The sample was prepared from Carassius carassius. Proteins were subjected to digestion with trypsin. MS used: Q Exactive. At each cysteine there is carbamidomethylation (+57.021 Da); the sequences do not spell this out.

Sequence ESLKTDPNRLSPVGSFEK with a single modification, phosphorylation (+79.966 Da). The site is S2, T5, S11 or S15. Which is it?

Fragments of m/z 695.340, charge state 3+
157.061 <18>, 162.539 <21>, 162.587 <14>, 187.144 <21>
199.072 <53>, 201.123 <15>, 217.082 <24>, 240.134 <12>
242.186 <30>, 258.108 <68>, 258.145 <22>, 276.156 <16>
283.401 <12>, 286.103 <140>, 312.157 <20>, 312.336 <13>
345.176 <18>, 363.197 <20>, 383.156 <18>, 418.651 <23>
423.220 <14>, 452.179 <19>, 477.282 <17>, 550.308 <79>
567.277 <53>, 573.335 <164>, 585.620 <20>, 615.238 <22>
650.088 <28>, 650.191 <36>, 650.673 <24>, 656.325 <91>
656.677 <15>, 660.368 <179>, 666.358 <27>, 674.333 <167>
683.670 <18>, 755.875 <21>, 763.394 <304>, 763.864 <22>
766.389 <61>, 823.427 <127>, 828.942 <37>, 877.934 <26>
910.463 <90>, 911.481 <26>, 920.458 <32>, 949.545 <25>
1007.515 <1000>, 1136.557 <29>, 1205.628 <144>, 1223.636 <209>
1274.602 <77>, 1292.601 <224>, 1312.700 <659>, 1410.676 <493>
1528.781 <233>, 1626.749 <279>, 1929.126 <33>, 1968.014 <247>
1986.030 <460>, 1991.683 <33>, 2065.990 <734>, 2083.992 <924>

The ions y5 at 567.277, y6 at 666.358 and y7 at 763.394 fit S11 and not S15. What is seen for b6 at 674.333 and y12 at 1410.676 fits S11 and does not fit T5. Localization to S11 is in line with b6 at 674.333, y12 at 1410.676 and y14 at 1626.749; localization to S2 is not. ESLKTDPNRLS(ph)PVGSFEK, with S11 as the site.

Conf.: secure
Identified fragments: 199.07 b2-H2O, 217.08 b2, 258.15 y2-H2O, 276.16 y2, 312.16 b3-H2O, 345.18 int(KTD), 423.22 y3, 567.28 y5, 585.62 y15^3, 656.33 b6-H2O, 666.36 y6, 674.33 b6, 763.39 y7, 828.94 y15-H3PO4^2, 877.93 y15^2, 920.46 b17-H3PO4^2, 1223.64 b11-H3PO4, 1312.70 y12-H3PO4, 1410.68 y12, 1528.78 y14-H3PO4, 1626.75 y14, 2083.99 prec